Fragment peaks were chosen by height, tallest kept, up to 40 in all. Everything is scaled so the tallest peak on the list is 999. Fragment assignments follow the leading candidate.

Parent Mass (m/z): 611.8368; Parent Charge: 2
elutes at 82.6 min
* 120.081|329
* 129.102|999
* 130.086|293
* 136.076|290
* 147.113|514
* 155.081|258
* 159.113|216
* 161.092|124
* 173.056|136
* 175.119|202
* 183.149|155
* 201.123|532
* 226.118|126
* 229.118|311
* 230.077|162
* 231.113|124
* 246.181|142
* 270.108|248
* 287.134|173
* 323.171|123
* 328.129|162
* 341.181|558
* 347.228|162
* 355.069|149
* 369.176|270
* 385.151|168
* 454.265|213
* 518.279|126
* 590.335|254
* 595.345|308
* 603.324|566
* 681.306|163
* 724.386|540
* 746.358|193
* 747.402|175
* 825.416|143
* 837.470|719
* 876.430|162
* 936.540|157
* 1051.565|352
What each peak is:
120.081 immonium F
129.102 y(1)-H2O
130.086 y(1)-NH3
147.113 y(1)
201.123 internal TV
246.181 y(2)
270.108 b(2)-NH3
287.134 b(2)
347.228 y(3)
369.176 b(3)-NH3
595.345 y(5)
603.324 p-NH3^2
724.386 y(6)
837.470 y(7)
936.540 y(8)
1051.565 y(9)
Proposed peptide: [Carbamyl]-KDVLETFTVK, highly likely, 90%
Modified residues: carbamylation on the N-terminus; Formula: C55H91N13O18; Bond coverage: 8 of 9; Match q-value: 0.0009; From protein: CD9 antigen (CD9, P21926); Protein's organism: Homo sapiens; Observed mass: 1221.659 Da

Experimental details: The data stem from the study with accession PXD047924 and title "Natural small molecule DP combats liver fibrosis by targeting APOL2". Sample: Homo sapiens. Sample conditions: strain: LX-2; material: hepatic stellate cell lysate (in vitro labeling); comparison: 10 µM DP-PT probe versus 10 µM DP-PT probe plus 50 µM DP. Proteolytic enzyme: trypsin. Spectra were acquired by HCD fragmentation; the instrument was Q Exactive.